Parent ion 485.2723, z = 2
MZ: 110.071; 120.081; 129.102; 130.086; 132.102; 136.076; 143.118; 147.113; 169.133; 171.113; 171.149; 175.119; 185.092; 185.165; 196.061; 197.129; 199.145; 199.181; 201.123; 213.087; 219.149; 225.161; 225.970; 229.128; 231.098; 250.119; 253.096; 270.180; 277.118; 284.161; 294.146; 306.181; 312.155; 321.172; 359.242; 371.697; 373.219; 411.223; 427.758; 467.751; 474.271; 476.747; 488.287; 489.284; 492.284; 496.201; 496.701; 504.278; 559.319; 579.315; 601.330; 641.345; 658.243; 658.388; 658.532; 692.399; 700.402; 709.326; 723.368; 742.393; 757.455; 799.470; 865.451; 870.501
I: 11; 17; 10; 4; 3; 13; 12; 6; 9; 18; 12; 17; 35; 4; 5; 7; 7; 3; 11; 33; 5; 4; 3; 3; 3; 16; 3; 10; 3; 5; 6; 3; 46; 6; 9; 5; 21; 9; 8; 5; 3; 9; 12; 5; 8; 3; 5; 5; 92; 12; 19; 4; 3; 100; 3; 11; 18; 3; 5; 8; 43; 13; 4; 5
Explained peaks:
mz,ion
175.119,y(1)
359.242,y(3)
488.287,y(4)
559.319,y(5)
658.388,y(6)
757.455,y(7)
427.758,y(8)(2+)
213.087,b(2)
312.155,b(3)
411.223,b(4)
229.128,y(2)-17
294.146,b(3)-18
185.092,a(2)
284.161,a(3)
143.118,int(VA-28)
169.133,int(PV-28)
171.113,int(VA)
171.149,int(VV-28)
197.129,int(PV)
199.145,int(VV)
270.180,int(VVA)
Best hit: DPVVAEIAR - very high
Mass error: +1.0 ppm; Intensity explained: 61%; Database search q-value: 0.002; Neutral mass: 968.530 Da; Peptide ends: one end was not made by the enzyme; Residues the ladder does not order: I7-A8

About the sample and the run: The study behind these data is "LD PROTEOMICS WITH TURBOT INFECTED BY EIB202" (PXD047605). The sample was obtained from Scophthalmus maximus. Recorded for this sample: material: liver lipid droplets; time: 48 hours post-injection; treatment: PBS injection (control). Enzyme used for proteolysis: trypsin. Measured on Q Exactive HF (HCD).